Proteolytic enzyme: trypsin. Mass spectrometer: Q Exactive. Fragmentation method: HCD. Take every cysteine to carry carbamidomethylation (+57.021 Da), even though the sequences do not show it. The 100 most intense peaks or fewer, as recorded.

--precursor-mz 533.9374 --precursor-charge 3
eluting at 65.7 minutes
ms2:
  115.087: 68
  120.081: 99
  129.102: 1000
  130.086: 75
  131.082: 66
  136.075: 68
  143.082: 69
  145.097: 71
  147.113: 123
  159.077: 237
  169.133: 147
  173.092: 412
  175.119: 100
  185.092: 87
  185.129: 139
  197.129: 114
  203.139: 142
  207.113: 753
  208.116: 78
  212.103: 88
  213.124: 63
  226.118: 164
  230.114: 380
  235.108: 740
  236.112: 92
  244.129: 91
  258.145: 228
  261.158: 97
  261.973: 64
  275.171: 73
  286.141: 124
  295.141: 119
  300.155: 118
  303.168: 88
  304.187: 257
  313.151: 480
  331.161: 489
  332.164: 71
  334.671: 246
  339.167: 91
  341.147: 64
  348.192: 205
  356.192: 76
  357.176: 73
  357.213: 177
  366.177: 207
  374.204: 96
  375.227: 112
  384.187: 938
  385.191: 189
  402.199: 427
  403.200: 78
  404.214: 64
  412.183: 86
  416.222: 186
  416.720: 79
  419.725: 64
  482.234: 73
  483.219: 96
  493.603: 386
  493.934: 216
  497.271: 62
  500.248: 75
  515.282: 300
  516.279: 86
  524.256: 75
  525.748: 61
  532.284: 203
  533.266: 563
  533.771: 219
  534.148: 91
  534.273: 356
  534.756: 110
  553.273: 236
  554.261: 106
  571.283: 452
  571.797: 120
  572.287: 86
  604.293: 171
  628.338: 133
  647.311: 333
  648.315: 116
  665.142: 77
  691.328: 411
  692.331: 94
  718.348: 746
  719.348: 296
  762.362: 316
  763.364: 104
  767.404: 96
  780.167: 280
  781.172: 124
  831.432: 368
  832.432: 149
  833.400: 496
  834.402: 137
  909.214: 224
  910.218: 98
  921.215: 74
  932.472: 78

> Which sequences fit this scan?
QTQAAAPVAASAEEQK (almost certain, 99%)

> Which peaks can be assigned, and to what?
{"147.11": "y1", "275.17": "y2", "404.21": "y3", "604.29": "y5", "691.33": "y6", "762.36": "y7", "833.40": "y8", "932.47": "y9", "230.11": "b2", "500.25": "b5", "571.28": "b6", "767.40": "b8", "129.10": "y1-H2O", "130.09": "y1-NH3", "258.15": "y2-NH3", "212.10": "b2-H2O", "341.15": "b3-NH3", "412.18": "b4-NH3", "482.23": "b5-H2O", "483.22": "b5-NH3", "553.27": "b6-H2O", "554.26": "b6-NH3", "497.27": "int PVAASA", "572.29": "b6 13C", "692.33": "y6 13C", "763.36": "y7 13C", "834.40": "y8 13C"}

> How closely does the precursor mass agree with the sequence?
Error in ppm: +0.2 (calculated m/z 533.9373).

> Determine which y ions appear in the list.
y1, y2, y3, y5, y6, y7, y8 and y9.

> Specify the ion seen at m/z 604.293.
The signal at m/z 604.293 is annotated y5: the last 5 residues (AEEQK), charge 1+.